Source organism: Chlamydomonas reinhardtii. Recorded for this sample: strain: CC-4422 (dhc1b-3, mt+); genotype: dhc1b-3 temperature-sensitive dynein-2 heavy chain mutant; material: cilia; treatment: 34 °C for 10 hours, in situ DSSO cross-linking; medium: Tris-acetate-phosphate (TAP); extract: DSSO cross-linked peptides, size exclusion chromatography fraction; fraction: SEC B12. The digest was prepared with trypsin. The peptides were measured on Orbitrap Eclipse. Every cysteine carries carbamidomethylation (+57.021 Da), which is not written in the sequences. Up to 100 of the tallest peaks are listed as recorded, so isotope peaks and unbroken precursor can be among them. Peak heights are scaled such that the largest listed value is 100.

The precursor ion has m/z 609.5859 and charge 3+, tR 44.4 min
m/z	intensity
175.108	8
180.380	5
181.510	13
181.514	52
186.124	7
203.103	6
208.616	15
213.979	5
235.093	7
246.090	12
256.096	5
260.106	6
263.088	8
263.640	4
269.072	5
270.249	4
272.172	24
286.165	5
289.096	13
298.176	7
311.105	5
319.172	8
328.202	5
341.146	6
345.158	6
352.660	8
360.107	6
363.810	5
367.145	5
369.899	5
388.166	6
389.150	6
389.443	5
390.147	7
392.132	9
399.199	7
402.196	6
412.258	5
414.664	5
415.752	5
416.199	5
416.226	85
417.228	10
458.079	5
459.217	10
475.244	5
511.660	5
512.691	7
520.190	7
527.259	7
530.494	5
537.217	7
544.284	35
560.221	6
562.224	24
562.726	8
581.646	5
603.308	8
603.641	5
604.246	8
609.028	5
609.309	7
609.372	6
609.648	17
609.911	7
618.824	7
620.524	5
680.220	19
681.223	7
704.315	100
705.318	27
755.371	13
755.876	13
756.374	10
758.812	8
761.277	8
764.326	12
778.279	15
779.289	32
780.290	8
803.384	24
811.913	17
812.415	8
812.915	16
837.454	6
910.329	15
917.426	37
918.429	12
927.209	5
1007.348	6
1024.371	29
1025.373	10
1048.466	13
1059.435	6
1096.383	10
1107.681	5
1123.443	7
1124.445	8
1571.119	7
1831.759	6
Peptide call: MMEQCVMNVCQPGSR - 99%
Modifications: only the fixed ones
Formula: C70H119N23O24S5
Calculated mass: 1825.7402 Da
Mass error: -2.4 ppm
Explained intensity: 55%
From protein: fructose-bisphosphatase (CHLRE_12g510650v5, A8IKQ0)
Species: Chlamydomonas reinhardtii
Order taken from the database: G13-R15
Matched peaks:
y4 2+	208.616
a2	235.093
internal MN	246.090
internal CV	260.106
b2	263.088
y5-H2O 2+	263.640
internal QC	289.096
y3	319.172
internal VMN	345.158
y6 2+	352.660
internal QCV	388.166
internal MEQ	389.150
b3	392.132
y4-NH3	399.199
y7 2+	402.196
y4	416.226
y4 M+1	417.228
y8 2+	459.217
b4	520.190
y5-NH3	527.259
y5	544.284
b5	680.220
b5 M+1	681.223
y6	704.315
y6 M+1	705.318
b6-H2O	761.277
b6	779.289
b6 M+1	780.290
y7	803.384
b7	910.329
y8	917.426
y8 M+1	918.429
b8-NH3	1007.348
b8	1024.371
b8 M+1	1025.373
y9	1048.466
b9	1123.443
b9 M+1	1124.445